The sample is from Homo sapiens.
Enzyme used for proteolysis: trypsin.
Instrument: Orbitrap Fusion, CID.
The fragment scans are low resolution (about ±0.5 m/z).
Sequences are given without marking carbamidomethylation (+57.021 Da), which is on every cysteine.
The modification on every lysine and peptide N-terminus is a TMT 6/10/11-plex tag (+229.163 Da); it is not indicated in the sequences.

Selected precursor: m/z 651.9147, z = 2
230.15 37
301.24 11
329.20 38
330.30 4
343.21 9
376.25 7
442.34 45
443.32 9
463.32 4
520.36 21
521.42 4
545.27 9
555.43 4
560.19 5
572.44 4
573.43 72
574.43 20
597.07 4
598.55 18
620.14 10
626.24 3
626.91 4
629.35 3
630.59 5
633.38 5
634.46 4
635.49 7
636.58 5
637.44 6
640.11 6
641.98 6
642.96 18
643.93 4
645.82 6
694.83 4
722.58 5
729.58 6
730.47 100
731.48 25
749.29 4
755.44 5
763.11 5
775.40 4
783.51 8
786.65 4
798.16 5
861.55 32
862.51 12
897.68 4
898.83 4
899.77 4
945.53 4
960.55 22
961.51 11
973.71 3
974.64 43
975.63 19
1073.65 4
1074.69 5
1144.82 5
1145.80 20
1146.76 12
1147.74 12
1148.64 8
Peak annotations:
- 730.47: y5
- 573.43: b3
- 442.34: b2
- 974.64: y7
- 329.20: b1
- 861.55: y6
- 731.48: y5 isotope
- 520.36: y3
- 574.43: b3 isotope
- 975.63: y7 isotope
- 642.96: prec-18(2+)
- 862.51: y6 isotope
- 301.24: a1
- 443.32: b2 isotope
- 545.27: a3
- 783.51: b5
- 376.25: y1
- 633.38: y4
- 463.32: y2
- 521.42: y3 isotope
- 555.43: b3-18
Top hit: VIMPLGSK
ID confidence: 99%
Precursor error: +0.1 ppm
Cleavages seen: 7 of 7
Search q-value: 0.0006
Protein's organism: Homo sapiens